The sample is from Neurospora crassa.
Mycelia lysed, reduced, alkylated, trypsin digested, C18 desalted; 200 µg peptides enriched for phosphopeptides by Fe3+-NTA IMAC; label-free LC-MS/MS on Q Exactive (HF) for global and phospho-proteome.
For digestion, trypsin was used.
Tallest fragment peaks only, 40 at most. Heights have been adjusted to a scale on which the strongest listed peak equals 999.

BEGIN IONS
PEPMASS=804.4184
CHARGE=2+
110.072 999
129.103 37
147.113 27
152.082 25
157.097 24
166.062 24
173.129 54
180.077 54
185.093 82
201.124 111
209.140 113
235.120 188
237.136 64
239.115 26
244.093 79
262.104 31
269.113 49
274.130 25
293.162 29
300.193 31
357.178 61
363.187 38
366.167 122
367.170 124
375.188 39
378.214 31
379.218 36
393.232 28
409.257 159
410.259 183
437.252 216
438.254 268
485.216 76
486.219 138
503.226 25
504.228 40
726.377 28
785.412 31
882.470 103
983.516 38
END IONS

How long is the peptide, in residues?
Residue count: 15.

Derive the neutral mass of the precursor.
Result 1606.822 Da; calc: (m/z − 1.00728) × 2.

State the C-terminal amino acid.
K (lysine).

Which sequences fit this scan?
SSSLIHTPHTLASEK (firm)

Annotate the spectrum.
m/z 110.072: imm H
m/z 129.103: y1-H2O
m/z 147.113: y1
m/z 244.093: b3-H2O
m/z 262.104: b3
m/z 357.178: b4-H2O
m/z 363.187: y3
m/z 375.188: b4
m/z 726.377: b7
m/z 785.412: y7
m/z 882.470: y8
m/z 983.516: y9

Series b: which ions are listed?
b3, b4 and b7.

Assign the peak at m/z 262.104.
The peak at m/z 262.104 belongs to b3, i.e. the first 3 residues (SSS), charge 1+.

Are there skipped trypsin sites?
No site was missed.

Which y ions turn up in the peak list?
y1, y3, y7, y8 and y9.